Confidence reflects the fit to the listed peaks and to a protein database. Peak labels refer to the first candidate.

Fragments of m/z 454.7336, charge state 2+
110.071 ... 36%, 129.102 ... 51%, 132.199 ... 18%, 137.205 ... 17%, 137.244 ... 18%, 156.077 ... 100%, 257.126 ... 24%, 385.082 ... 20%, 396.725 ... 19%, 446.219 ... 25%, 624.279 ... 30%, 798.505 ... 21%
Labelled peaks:
H immonium	110.071
y1	156.077
y2	257.126
parent-17^2+	446.219
y5	624.279
Best match: KGVYGFTH, 0.85
PTMs: none; Formula: C43H61N11O11; Species: Eubacterium maltosivorans; Order not fixed by the main ion series: K1-V3, Y4-F6

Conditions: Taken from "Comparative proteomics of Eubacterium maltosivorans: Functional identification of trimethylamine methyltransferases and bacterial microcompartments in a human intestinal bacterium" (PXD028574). organism=Eubacterium maltosivorans. The sample: material: cells; medium: basal medium with 2.5 g/L peptone and 2.5 g/L yeast extract; treatment: carnitine; dose: 20 mM; time: late exponential phase. Proteins were proteolysed with trypsin. The measurements used Orbitrap Exploris 480 as the mass spectrometer and HCD for fragmentation.